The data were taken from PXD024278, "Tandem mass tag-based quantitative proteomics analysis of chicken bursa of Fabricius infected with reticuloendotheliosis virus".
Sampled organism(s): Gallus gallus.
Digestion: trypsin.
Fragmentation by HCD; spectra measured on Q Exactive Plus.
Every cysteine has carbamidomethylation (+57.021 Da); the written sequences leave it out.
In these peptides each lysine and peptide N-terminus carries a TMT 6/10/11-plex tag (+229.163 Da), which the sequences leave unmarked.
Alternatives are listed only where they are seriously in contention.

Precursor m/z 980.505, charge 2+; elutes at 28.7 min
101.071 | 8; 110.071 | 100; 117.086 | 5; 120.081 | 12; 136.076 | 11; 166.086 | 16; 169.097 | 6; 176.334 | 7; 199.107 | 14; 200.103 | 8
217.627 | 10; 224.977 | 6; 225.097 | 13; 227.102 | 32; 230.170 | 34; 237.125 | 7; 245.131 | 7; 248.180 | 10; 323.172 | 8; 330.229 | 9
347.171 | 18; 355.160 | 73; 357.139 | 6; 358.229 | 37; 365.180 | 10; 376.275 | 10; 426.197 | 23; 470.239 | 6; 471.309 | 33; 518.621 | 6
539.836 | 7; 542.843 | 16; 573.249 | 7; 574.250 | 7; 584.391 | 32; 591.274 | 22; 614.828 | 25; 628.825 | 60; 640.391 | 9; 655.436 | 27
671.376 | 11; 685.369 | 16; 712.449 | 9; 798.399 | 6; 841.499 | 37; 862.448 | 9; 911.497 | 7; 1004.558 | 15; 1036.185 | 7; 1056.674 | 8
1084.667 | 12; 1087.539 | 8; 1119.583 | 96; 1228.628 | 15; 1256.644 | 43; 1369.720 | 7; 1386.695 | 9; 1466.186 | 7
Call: QILAGEYDHLPEQAF 0.99
Chemical formula: C87[13C]4H135N20[15N]O27
Intensity explained: 77%
Bonds covered: 13 of 14
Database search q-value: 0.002
Peptide ends: one end was not made by the enzyme
Labelled peaks:
166.09,y1
237.13,y2
365.18,y3
591.27,y5
358.23,b1
471.31,b2
584.39,b3
655.44,b4
712.45,b5
841.50,b6
1004.56,b7
1119.58,b8
1256.64,b9
628.83,b9^2+
1369.72,b10
685.37,b10^2+
862.45,b13^2+
347.17,y3-18
574.25,y5-17
330.23,a1
199.11,int PE-28
200.10,int QA
227.10,int PE
355.16,int PEQ
426.20,int PEQA
101.07,Q immonium
110.07,H immonium
120.08,F immonium
136.08,Y immonium
230.17,intact tag